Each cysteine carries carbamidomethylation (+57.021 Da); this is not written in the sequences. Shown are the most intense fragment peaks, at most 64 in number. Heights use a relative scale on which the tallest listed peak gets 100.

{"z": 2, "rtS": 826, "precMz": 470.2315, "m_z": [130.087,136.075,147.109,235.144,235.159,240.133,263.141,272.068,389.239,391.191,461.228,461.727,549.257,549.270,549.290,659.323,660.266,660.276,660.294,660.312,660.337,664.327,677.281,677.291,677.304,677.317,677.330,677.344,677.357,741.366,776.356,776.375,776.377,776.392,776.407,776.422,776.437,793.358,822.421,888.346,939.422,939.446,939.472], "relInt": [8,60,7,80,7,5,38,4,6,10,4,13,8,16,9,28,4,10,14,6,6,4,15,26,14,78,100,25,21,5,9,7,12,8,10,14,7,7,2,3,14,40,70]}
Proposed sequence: YVQCIEK
Posterior probability: 0.98
Chemical formula: C41H66N10O13S; Monoisotopic mass: 938.4532 Da; Explained intensity: 47%; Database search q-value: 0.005; Neutral mass: 938.448 Da
Fragment annotation:
389.24 → y3
549.27 → y4
677.33 → y5
776.39 → y6
263.14 → b2
391.19 → b3
793.36 → b6
130.09 → y1-NH3
659.32 → y5-H2O
660.29 → y5-NH3
235.14 → a2
461.23 → precursor-H2O^2
461.73 → precursor-NH3^2
136.08 → immonium Y

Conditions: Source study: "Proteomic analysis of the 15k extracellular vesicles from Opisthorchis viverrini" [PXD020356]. The sample derives from Opisthorchis viverrini. The sample: material: extracellular vesicles pelleting at 15,000 g (microvesicles); extract: EV cargo (luminal) proteins. Cleavage enzyme: trypsin. The measurements were made on TripleTOF 6600.